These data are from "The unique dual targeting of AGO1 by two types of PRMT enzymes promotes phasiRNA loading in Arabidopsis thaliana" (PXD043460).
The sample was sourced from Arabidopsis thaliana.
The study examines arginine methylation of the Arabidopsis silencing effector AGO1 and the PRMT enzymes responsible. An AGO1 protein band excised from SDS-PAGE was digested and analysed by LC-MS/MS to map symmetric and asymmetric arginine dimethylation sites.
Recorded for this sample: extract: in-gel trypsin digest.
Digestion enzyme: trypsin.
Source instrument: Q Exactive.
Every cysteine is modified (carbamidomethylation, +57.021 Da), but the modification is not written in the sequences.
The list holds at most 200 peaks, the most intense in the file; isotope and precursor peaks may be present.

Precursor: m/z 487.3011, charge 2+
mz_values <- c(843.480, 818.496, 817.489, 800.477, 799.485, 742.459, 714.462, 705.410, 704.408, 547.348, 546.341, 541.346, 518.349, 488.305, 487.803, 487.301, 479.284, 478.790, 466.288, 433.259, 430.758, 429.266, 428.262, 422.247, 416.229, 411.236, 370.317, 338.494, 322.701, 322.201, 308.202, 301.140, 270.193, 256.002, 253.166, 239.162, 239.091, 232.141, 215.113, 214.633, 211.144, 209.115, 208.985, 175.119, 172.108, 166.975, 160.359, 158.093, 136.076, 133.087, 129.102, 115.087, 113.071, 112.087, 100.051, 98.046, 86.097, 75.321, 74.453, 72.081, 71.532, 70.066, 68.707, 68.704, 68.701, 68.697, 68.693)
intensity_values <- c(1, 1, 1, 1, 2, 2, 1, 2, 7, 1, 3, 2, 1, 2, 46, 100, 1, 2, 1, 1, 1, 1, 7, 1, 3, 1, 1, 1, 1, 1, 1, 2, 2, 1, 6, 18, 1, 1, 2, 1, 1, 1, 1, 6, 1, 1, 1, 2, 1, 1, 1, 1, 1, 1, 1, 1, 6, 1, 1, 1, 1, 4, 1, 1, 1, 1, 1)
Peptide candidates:
1. IRYIPVGR (99%)
Modifications: none
Calculated mass: 972.5869 Da
Explained intensity: 85%
Bonds covered: 7 of 7
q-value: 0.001
Order taken from the database: none
Annotation: immonium P at 70.07; immonium V at 72.08; immonium L/I at 86.10; immonium R-17 at 112.09; immonium Y at 136.08; y1-17 at 158.09; y1 at 175.12; int(IP) at 211.14; y4(2+) at 214.63; y2-17 at 215.11; y2 at 232.14; b2-17 at 253.17; b2 at 270.19; b5(2+) at 322.20; b5(2+) 13C at 322.70; y4-17 at 411.24; b3-17 at 416.23; y7-17(2+) at 422.25; y4 at 428.26; y4 13C at 429.27; y7(2+) at 430.76; b3 at 433.26; parent-17(2+) at 478.79; parent(2+) at 487.30; parent(2+) 13C at 487.80; parent(2+) 13C2 at 488.31; a4 at 518.35; y5 at 541.35; b4 at 546.34; b4 13C at 547.35; y6 at 704.41; y6 13C at 705.41; a6 at 714.46; b6 at 742.46; b7 at 799.49; y7-17 at 843.48